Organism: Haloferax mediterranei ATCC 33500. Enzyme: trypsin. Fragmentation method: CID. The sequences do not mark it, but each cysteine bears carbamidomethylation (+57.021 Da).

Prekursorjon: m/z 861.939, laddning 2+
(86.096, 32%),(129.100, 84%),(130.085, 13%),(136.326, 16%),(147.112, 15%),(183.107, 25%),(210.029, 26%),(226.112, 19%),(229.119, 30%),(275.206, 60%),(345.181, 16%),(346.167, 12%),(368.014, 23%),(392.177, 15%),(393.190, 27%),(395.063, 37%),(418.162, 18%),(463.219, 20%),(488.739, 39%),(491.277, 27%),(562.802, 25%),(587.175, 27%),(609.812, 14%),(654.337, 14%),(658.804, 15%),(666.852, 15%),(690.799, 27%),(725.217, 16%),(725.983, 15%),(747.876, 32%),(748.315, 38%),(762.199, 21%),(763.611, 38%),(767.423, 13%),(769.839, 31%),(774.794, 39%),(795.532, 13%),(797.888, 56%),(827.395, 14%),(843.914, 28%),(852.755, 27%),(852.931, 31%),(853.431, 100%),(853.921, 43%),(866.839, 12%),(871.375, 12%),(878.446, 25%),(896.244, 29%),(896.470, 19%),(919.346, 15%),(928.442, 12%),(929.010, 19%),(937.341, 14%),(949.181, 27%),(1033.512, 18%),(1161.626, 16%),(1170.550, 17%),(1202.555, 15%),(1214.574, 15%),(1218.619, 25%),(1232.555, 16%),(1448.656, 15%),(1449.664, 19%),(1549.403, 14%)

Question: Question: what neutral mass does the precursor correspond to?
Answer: Neutral mass = 2 × (m/z − 1.00728) = 1721.863 Da.

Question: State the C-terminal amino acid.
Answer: Lysine (K)

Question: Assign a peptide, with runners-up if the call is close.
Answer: EVYIGQHELYTDKK - high, 99%

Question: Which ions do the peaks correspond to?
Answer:
86.096: imm(L/I)
129.100: y1-H2O
130.085: y1-NH3
147.112: y1
229.119: b2
275.206: y2
392.177: b3
491.277: y4
609.812: y10++
654.337: y5
658.804: b11-NH3++
747.876: y12++
767.423: y6
827.395: b7
852.931: parent-H2O++
853.431: parent-NH3++
878.446: y7-H2O
896.470: y7
1033.512: y8
1214.574: b10-H2O
1218.619: y10
1448.656: b12
1449.664: b12 isotope

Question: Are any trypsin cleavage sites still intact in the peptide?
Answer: The sequence shows 1: after K13.

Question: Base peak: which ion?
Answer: m/z 853.431 is parent-NH3++: the whole peptide after loss of ammonia.